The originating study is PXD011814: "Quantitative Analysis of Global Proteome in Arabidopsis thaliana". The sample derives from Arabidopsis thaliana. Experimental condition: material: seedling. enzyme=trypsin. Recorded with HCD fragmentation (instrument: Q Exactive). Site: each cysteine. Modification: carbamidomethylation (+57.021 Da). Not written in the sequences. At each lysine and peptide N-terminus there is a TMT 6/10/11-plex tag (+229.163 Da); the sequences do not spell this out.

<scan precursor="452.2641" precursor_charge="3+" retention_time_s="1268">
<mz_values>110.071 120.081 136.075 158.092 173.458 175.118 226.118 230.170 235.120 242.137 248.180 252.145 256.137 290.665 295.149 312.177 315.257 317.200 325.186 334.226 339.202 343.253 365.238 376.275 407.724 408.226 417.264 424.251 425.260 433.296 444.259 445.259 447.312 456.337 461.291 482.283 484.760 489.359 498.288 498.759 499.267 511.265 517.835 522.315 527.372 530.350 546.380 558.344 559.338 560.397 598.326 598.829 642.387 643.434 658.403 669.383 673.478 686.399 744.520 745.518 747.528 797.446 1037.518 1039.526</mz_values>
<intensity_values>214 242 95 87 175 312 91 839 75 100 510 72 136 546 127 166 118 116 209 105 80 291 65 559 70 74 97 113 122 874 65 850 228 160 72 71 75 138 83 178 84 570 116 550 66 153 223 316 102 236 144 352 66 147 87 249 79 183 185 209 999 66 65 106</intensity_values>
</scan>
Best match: SQIQFPIHR
Certainty: 99%
Modifications: only the fixed ones; Monoisotopic mass: 1353.7720 Da; Precursor mass error: -1.1 ppm; Share of listed intensity explained: 34%; Bonds covered: 8 of 8; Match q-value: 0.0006; Residues whose order the peaks leave open: none
Identified fragments: y1 = 175.118, y2 = 312.177, y3 = 425.260, y4 = 522.315, y5 = 669.383, y6 = 797.446, b1 = 317.200, b2 = 445.259, b3 = 558.344, b4 = 686.399, y1-NH3 = 158.092, y2-NH3 = 295.149, a2 = 417.264, a3 = 530.350, a4 = 658.403, immonium H = 110.071, immonium F = 120.081, tag ion = 230.170